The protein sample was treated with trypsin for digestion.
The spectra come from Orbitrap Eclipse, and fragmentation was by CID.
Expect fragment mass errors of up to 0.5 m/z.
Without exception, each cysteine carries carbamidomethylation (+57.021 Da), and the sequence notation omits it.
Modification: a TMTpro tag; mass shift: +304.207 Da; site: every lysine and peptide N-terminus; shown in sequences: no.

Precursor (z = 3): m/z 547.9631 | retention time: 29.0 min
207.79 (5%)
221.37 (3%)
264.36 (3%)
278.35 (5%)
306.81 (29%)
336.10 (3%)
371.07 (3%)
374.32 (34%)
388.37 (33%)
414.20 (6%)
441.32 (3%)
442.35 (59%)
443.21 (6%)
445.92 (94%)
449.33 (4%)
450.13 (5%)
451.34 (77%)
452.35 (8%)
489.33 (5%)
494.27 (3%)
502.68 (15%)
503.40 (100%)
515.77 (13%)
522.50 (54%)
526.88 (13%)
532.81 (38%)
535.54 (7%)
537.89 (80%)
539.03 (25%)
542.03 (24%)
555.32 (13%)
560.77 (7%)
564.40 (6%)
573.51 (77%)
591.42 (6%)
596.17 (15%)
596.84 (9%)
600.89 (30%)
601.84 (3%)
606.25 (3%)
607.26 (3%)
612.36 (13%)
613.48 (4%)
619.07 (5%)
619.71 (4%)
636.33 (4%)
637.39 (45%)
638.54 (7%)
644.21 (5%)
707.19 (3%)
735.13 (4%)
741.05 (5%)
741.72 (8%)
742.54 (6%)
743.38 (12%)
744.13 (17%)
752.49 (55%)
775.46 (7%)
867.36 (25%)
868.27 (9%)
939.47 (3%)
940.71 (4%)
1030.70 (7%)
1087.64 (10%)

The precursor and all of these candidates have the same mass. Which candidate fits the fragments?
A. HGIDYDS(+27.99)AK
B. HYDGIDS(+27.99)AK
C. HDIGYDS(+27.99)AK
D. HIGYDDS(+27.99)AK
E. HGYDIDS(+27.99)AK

D, sequence HIGYDDS(+27.99)AK. b and y ion matches: 15 for A, 11 for B, 12 for C, 21 for D and 11 for E.

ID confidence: highly likely
Interpreted peaks: 451.34 (y1), 522.50 (y2), 637.39 (y3), 752.49 (y4), 867.36 (y5), 1030.70 (y6), 515.77 (y6^2), 1087.64 (y7), 600.89 (y8^2), 442.35 (b1), 555.32 (b2), 278.35 (b2^2), 612.36 (b3), 306.81 (b3^2), 775.46 (b4), 388.37 (b4^2), 445.92 (b5^2), 503.40 (b6^2), 560.77 (b7^2), 596.17 (b8^2), 414.20 (a1), 542.03 (p-H2O^3), 443.21 (b1 M+1), 452.35 (y1 M+1), 613.48 (b3 M+1), 638.54 (y3 M+1), 868.27 (y5 M+1)